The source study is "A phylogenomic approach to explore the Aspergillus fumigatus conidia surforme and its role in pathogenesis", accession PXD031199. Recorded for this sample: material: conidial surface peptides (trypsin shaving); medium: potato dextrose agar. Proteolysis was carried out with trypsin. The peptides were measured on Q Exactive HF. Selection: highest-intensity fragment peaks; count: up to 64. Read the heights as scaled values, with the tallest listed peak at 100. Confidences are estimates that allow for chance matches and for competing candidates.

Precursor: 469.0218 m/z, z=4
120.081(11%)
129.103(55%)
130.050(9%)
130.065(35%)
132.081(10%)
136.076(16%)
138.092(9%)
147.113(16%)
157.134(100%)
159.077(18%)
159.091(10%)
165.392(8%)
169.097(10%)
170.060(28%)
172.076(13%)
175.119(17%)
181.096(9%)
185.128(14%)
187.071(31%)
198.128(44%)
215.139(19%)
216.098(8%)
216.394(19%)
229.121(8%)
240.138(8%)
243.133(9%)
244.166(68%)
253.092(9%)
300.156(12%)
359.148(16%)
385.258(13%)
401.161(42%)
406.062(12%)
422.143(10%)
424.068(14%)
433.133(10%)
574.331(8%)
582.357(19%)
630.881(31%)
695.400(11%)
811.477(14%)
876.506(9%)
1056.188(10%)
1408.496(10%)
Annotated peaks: {"175.119": "y1", "385.258": "y3", "811.477": "y7", "582.357": "y10++", "630.881": "y11++", "695.400": "y12++", "185.128": "b2", "300.156": "b3", "157.134": "a2"}
Plausible peptides: {"AIDAIEPPVRPSNKPLR": 0.99}
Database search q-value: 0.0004